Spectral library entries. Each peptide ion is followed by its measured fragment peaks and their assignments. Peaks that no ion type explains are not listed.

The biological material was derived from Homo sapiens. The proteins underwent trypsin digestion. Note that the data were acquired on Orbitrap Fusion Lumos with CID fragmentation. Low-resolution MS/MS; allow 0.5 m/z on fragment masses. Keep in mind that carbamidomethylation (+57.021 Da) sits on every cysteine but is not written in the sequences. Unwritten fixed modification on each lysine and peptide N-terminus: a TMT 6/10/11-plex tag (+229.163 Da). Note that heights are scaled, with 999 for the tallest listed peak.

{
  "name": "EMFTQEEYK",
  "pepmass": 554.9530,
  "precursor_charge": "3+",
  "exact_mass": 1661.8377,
  "mz": [360.6, 376.2, 377.2, 399.1, 424.8, 463.4, 498.5, 539.4, 540.5, 549.2, 562.9, 637.2, 644.4, 668.3, 669.4, 738.4, 797.5, 866.4, 867.4, 995.4, 1124.6],
  "abundance": [146, 868, 113, 152, 140, 122, 995, 999, 391, 431, 416, 201, 893, 230, 103, 388, 145, 277, 196, 165, 128],
  "ann": ["b4-H2O++", "y1", "y1 13C", "y4++", "b5-H2O++", "y5++", "b6++", "y2", "y2 13C", "prec-H2O+++", "b7++", "b3", "b8++", "y3", "y3 13C", "b4", "y4", "b5", "b5 13C", "b6", "b7"]
}
Probability: 0.99

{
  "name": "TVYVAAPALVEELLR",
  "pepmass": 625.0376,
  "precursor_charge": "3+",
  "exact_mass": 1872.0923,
  "mz": [288.2, 417.9, 466.5, 502.0, 511.4, 520.5, 530.3, 555.9, 558.2, 591.5, 608.1, 659.3, 660.5, 672.5, 692.4, 737.1, 758.4, 763.4, 764.4, 793.7, 834.4, 835.5, 850.3, 871.5, 1039.6, 1040.6],
  "abundance": [261, 335, 74, 219, 132, 999, 110, 147, 270, 77, 764, 184, 82, 163, 173, 295, 208, 173, 91, 974, 575, 233, 621, 91, 345, 185],
  "ann": ["y2", "b6++", "b7++", "b8++", "y9-H2O++", "y9++", "y4", "y10++", "b9++", "y11++", "b10++", "y5", "y5 13C", "b11++", "b4", "b12++", "y6", "b5", "b5 13C", "b13++", "b6", "b6 13C", "b14++", "y7", "y9", "y9 13C"]
}
Probability: 0.99